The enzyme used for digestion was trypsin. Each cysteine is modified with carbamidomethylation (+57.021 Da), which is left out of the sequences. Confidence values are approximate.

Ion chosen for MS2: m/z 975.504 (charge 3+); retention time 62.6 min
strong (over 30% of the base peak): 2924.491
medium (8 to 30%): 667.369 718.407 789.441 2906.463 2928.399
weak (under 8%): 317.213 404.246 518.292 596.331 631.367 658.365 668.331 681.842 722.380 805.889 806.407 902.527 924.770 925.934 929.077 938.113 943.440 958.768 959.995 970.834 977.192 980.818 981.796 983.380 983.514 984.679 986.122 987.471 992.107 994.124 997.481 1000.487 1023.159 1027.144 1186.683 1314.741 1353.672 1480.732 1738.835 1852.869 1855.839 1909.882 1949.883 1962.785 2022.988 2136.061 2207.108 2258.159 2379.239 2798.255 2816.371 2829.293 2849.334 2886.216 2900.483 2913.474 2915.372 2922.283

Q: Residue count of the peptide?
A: Number of residues: 30.

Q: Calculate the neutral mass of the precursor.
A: Neutral mass = 3 × (m/z − 1.00728) = 2923.490 Da.

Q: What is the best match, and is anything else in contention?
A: KAGEPLAPGANPSYGAEQNGLLASLNSVAK (confidence 99%)

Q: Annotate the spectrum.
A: precursor = 2924.491 | b7 = 667.369 | y7 = 718.407 | y8 = 789.441 | b21 = 2022.988 | b22 = 2136.061 | y9 = 902.527 | b18 = 1738.835 | b23 = 2207.108 | y23 = 2258.159 | b19 = 1852.869 | b20 = 1909.882 | b17^2+ = 805.889 | y5 = 518.292 | b14 = 1353.672 | y19^2+ = 959.995 | y4 = 404.246 | y12 = 1186.683 | y6 = 631.367 | y3 = 317.213 | y13 = 1314.741 | b14-H2O^2+ = 668.331 | b6 = 596.331 | y14^2+ = 722.380

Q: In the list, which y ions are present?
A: y3, y4, y5, y6, y7, y8, y9, y12, y13, y14, y19 and y23.

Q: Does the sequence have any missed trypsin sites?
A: Yes: after K1 (1 in all).

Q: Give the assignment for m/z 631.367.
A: What appears at m/z 631.367 is y6, namely the last 6 residues (LNSVAK), charge 1+.

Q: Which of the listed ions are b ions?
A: b6, b7, b14, b17, b18, b19, b20, b21, b22 and b23.